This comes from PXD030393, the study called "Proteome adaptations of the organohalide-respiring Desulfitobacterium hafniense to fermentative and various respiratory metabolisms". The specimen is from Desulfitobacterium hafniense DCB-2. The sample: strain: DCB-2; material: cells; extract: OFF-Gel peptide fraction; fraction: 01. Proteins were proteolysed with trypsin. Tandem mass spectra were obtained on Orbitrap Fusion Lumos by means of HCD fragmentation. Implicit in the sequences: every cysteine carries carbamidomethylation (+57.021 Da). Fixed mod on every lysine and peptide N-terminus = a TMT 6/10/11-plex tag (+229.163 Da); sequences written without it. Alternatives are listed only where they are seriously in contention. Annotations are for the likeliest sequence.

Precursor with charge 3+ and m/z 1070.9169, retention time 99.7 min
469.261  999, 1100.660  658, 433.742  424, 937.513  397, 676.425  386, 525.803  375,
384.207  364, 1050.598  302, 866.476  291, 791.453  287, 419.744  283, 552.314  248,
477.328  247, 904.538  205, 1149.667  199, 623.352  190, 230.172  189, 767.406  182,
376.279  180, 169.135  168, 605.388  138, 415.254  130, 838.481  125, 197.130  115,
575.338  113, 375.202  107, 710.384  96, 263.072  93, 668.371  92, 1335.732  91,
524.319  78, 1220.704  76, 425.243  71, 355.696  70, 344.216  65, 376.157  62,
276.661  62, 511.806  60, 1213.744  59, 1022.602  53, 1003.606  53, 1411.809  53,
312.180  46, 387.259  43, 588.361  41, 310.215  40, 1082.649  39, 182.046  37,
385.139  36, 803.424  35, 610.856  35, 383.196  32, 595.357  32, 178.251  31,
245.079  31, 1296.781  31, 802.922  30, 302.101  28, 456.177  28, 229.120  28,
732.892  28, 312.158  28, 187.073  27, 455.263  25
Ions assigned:
376.279  y1+ +K
477.328  y2+ +T
605.388  y3+ +Q
676.425  y4+ +A
791.453  y5+ +D
904.538  y6+ +I
1003.606  y7+ +V
1100.660  y8+ +P
1213.744  y9+ +L
344.216  b1+ +N
415.254  b2+ +A
552.314  b3+ +H
276.661  b3++
623.352  b4+ +A
312.180  b4++
710.384  b5+ +S
355.696  b5++
767.406  b6+ +G
384.207  b6++
866.476  b7+ +V
433.742  b7++
937.513  b8+ +A
469.261  b8++
1050.598  b9+ +L
525.803  b9++
1149.667  b10+ +V
575.338  b10++
1220.704  b11+ +A
610.856  b11++
1335.732  b12+ +D
668.371  b12++
732.892  b13++ +E
588.361  y3-NH3+
1082.649  y8-H2O+
1296.781  y10-CH4SO+
1411.809  y11-CH4SO+
375.202  b6-H2O++
802.922  b15-H2O++
387.259  a2+
524.319  a3+
595.357  a4+
838.481  a7+
1022.602  a9+
169.135  PV-CO internal
187.073  AD internal
197.130  PV internal
229.120  ID internal
245.079  DE internal
263.072  DM[Oxidation] internal
302.101  DEG internal
310.215  LPV internal
376.157  IDM[Oxidation] internal
425.243  PVID internal
230.172  tag ion
803.424  b15-H2O++ M+1
Candidate: NAHASGVALVADEGTIDM[Oxidation]LPVIDAQTK
Confidence: almost certain, 99%
Other contenders: none
Modified residues: oxidation on M18
Intensity explained: 94%
Backbone bonds with an ion: 22 of 26
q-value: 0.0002
Protein: Uncharacterized protein (Dhaf_1263, B8G1A5)
Taxon: Desulfitobacterium hafniense
Observed mass: 3209.729 Da